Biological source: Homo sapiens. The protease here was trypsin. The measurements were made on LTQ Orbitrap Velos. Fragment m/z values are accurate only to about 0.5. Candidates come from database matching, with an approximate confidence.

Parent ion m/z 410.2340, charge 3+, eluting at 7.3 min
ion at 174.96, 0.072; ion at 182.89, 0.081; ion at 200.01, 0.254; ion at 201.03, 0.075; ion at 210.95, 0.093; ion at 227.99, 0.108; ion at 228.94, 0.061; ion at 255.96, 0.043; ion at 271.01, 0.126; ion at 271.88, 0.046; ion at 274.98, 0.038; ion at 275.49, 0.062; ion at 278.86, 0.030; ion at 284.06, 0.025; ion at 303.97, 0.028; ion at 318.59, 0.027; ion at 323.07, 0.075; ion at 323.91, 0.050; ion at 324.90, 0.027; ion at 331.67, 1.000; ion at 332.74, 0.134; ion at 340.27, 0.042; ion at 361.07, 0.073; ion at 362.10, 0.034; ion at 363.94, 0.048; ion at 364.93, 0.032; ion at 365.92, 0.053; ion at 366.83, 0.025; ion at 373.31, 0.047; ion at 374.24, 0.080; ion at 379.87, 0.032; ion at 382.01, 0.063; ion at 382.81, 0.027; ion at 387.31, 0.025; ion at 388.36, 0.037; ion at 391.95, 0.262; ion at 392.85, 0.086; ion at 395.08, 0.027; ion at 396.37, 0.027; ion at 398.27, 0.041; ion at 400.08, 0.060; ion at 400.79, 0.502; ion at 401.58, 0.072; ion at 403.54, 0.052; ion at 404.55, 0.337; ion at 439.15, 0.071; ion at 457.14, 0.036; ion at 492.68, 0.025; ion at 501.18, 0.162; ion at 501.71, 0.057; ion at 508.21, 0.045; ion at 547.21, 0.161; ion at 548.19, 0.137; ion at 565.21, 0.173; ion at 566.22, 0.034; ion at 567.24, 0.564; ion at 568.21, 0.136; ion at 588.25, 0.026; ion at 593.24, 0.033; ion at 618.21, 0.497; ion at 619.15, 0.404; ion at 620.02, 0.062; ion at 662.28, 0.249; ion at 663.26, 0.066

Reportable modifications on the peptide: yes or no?
Negative.

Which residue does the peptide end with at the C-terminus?
R, that is, arginine.

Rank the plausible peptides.
ARPNKPGVYAR
Match probability: 99%

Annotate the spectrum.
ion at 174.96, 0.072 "y1"; ion at 182.89, 0.081 "none"; ion at 200.01, 0.254 "a2"; ion at 201.03, 0.075 "none"; ion at 210.95, 0.093 "b2-NH3 or b4-H2O++"; ion at 227.99, 0.108 "b2"; ion at 228.94, 0.061 "none"; ion at 255.96, 0.043 "none"; ion at 271.01, 0.126 "none"; ion at 271.88, 0.046 "none"; ion at 274.98, 0.038 "none"; ion at 275.49, 0.062 "none"; ion at 278.86, 0.030 "none"; ion at 284.06, 0.025 "none"; ion at 303.97, 0.028 "none"; ion at 318.59, 0.027 "none"; ion at 323.07, 0.075 "none"; ion at 323.91, 0.050 "none"; ion at 324.90, 0.027 "none"; ion at 331.67, 1.000 "y6++"; ion at 332.74, 0.134 "none"; ion at 340.27, 0.042 "none"; ion at 361.07, 0.073 "none"; ion at 362.10, 0.034 "none"; ion at 363.94, 0.048 "none"; ion at 364.93, 0.032 "none"; ion at 365.92, 0.053 "none"; ion at 366.83, 0.025 "none"; ion at 373.31, 0.047 "none"; ion at 374.24, 0.080 "none"; ion at 379.87, 0.032 "none"; ion at 382.01, 0.063 "none"; ion at 382.81, 0.027 "none"; ion at 387.31, 0.025 "none"; ion at 388.36, 0.037 "none"; ion at 391.95, 0.262 "none"; ion at 392.85, 0.086 "none"; ion at 395.08, 0.027 "none"; ion at 396.37, 0.027 "none"; ion at 398.27, 0.041 "none"; ion at 400.08, 0.060 "none"; ion at 400.79, 0.502 "none"; ion at 401.58, 0.072 "none"; ion at 403.54, 0.052 "none"; ion at 404.55, 0.337 "p-H2O+++"; ion at 439.15, 0.071 "b4"; ion at 457.14, 0.036 "none"; ion at 492.68, 0.025 "none"; ion at 501.18, 0.162 "y9++"; ion at 501.71, 0.057 "none"; ion at 508.21, 0.045 "y4"; ion at 547.21, 0.161 "none"; ion at 548.19, 0.137 "none"; ion at 565.21, 0.173 "y5"; ion at 566.22, 0.034 "y5 iso1"; ion at 567.24, 0.564 "b5"; ion at 568.21, 0.136 "b5 iso1"; ion at 588.25, 0.026 "none"; ion at 593.24, 0.033 "none"; ion at 618.21, 0.497 "none"; ion at 619.15, 0.404 "none"; ion at 620.02, 0.062 "none"; ion at 662.28, 0.249 "y6"; ion at 663.26, 0.066 "y6 iso1"

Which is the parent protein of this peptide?
Apolipoprotein(a) (LPA, P08519), residues 2015 to 2025.

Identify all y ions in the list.
y1, y4, y5, y6 and y9.